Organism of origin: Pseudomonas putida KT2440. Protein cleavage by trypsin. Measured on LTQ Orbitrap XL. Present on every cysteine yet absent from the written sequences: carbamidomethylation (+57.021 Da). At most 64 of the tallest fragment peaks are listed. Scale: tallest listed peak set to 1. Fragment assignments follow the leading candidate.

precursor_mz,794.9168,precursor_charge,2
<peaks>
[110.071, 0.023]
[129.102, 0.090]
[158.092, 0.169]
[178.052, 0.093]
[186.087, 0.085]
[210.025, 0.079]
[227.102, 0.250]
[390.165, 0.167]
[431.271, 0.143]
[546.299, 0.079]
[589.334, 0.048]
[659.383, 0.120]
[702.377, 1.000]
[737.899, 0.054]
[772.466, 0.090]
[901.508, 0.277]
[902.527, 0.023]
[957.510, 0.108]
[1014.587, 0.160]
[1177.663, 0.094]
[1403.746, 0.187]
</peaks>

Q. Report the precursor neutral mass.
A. Applying (m/z − 1.00728) × 2 yields 1587.819 Da.

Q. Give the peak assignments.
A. 431.27 -> y4, 546.30 -> y5, 659.38 -> y6, 772.47 -> y7, 901.51 -> y8, 1014.59 -> y9, 1177.66 -> y10, 589.33 -> y10++, 1403.75 -> y12, 702.38 -> y12++, 737.90 -> y13++, 186.09 -> b2, 158.09 -> a2, 227.10 -> int. PE, 390.17 -> int. PEY

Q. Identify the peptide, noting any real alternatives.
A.
1) NAPEYIEIIDKARG	99%

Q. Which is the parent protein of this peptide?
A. Aminopeptidase (PP_0750, Q88PU8), residues 91 to 104.

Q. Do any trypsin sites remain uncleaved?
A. 2 altogether: after K11 and R13.